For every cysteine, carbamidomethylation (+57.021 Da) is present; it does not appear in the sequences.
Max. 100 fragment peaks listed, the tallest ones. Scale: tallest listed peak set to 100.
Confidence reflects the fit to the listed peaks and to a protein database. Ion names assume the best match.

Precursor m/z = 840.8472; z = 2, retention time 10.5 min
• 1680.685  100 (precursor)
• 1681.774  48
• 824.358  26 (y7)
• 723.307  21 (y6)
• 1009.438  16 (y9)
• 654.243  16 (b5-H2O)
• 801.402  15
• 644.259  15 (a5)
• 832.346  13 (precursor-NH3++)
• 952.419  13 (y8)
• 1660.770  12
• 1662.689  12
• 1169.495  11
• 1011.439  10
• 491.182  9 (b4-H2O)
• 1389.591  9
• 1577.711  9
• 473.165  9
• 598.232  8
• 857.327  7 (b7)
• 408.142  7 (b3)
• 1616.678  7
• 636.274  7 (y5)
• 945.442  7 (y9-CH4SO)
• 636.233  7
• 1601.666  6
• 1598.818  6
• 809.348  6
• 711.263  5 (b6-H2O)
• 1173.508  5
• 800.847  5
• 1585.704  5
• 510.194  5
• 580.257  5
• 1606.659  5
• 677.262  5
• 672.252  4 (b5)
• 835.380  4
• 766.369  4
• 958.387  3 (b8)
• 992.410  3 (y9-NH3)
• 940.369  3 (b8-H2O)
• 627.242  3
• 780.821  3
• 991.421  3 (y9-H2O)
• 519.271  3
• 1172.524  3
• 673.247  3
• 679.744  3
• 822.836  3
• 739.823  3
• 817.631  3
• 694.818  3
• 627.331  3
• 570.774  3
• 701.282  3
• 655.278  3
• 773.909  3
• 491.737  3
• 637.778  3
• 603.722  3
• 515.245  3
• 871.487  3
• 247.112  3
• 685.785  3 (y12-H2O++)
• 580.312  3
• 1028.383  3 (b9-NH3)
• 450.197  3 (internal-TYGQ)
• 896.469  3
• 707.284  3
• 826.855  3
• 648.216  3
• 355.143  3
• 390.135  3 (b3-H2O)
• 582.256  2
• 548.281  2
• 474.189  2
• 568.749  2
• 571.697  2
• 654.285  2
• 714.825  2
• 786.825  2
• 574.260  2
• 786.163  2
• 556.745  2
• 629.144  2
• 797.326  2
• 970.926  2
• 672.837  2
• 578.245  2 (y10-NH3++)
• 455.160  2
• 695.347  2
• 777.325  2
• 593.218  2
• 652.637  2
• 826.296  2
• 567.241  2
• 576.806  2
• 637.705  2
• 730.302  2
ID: EYDTYGQTSEQM(ox)GR, 90%
PTMs: oxidation on M12
Error: +3.9 ppm
Intensity explained: 46%
Cleavages seen: 6 of 13
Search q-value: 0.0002
Neutral mass: 1679.680 Da

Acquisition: The proteins were cleaved with trypsin. Instrument = timsTOF Pro.